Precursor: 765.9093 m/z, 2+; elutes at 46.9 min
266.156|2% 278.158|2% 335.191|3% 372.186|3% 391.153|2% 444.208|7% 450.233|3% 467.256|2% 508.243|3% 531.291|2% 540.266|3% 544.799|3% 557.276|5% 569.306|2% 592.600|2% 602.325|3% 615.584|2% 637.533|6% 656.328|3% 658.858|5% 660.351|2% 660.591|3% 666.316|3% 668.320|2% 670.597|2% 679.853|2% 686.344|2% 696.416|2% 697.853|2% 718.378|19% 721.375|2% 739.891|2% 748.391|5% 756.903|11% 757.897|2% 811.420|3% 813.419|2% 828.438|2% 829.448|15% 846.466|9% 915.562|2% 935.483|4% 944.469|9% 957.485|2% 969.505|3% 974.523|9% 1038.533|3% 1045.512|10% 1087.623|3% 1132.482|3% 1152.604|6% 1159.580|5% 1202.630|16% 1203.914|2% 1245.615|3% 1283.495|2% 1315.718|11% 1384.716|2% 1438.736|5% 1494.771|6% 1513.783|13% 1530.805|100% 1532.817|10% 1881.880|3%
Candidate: TNLDLQKPLETMK, confident, 99%
Modifications: none; Error: -5.4 ppm; Matched intensity: 57%; Cleavages seen: 10 of 12
Assignments: 1530.805 [prec+]; 718.378 [y6+]; 1202.630 [y10+]; 829.448 [y7-NH3+]; 1315.718 [y11+]; 756.903 [prec-H2O++]; 846.466 [y7+]; 974.523 [y8+]; 444.208 [b4+]; 1152.604 [b10+]; 1087.623 [y9+]; 540.266 [b5-NH3+]; 508.243 [y4+]; 278.158 [y2+]; 1384.716 [b12+]; 668.320 [b6-NH3+]

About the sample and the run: The peptides result from digestion with trypsin. Acquisition was done on timsTOF Pro.